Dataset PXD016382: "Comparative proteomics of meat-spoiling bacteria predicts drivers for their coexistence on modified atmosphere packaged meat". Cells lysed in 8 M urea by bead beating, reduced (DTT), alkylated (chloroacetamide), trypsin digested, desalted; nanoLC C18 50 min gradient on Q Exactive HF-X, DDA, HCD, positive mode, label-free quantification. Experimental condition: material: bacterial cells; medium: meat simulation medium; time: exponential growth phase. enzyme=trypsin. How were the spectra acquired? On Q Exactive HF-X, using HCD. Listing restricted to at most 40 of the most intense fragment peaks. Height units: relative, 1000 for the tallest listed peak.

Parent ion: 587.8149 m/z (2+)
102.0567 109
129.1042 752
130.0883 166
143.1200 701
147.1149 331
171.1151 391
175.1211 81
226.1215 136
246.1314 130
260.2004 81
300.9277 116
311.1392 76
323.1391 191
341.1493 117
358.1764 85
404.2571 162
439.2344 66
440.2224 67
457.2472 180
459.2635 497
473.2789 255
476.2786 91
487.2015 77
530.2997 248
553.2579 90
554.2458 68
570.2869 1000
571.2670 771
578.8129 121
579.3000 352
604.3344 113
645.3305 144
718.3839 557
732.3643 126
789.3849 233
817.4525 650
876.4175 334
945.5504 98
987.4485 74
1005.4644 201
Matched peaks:
imm E	102.0567
y1-H2O+	129.1042
y1-NH3+	130.0883
y1+	147.1149
y2+	260.2004
b3-NH3+	341.1493
b3+	358.1764
y4+	404.2571
b4-H2O+	439.2344
b4-NH3+	440.2224
b4+	457.2472
y9++	473.2789
y10++	530.2997
p-H2O++	578.8129
p-NH3++	579.3000
y6+	604.3344
y7+	718.3839
y8+	817.4525
y9+	945.5504
Match: DNKVNAESGLK (near certain, 99%)
Chemical formula: C48H83N15O19 | Error: +13.8 ppm | Matched intensity: 45% | Bond coverage: 8 of 10 | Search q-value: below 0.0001 | Order not fixed by the main ion series: A6-E7, S8-G9